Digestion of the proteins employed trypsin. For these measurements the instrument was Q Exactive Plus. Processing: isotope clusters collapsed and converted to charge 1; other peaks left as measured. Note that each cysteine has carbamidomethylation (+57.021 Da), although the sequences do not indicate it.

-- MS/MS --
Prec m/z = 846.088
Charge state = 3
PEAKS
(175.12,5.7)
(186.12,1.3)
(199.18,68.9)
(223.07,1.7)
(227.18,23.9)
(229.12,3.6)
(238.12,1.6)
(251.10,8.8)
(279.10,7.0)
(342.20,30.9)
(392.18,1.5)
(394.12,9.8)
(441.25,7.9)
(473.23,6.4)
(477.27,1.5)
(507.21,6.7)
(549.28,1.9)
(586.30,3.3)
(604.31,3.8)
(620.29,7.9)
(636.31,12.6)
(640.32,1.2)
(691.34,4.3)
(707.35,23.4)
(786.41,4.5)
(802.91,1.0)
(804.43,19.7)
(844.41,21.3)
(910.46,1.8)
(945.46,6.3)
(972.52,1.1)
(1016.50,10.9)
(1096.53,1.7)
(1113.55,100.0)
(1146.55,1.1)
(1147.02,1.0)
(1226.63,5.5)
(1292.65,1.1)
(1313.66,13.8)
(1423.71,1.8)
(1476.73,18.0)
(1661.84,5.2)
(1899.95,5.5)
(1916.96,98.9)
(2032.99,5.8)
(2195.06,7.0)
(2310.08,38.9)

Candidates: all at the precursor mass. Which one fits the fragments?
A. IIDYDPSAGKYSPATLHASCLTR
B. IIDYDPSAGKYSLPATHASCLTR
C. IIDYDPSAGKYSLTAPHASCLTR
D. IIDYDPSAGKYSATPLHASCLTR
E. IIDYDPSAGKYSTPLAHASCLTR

B
Matching the b and y ions to the spectrum gives 18 for A, 22 for B, 20 for C, 19 for D and 18 for E.

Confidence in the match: firm
Marked peaks:
| m/z | ion |
|---|---|
| 175.12 | y1 |
| 549.28 | y4 |
| 636.31 | y5 |
| 707.35 | y6 |
| 844.41 | y7 |
| 945.46 | y8 |
| 473.23 | y8++ |
| 1016.50 | y9 |
| 1113.55 | y10 |
| 1226.63 | y11 |
| 1313.66 | y12 |
| 1476.73 | y13 |
| 802.91 | y14++ |
| 1661.84 | y15 |
| 910.46 | y17++ |
| 1916.96 | y18 |
| 2195.06 | y20 |
| 2310.08 | y21 |
| 227.18 | b2 |
| 342.20 | b3 |
| 620.29 | b5 |
| 1423.71 | b13 |
| 186.12 | y3-H2O++ |
| 1096.53 | y10-NH3 |
| 1899.95 | y18-NH3 |
| 1146.55 | y21-H2O++ |
| 199.18 | a2 |
| 229.12 | int ID |
| 251.10 | int YS |
| 279.10 | int DY |
| 392.18 | int IDY |
| 394.12 | int DYD |
| 441.25 | int PSAGK |
| 507.21 | int IDYD |
| 604.31 | int PSAGKY |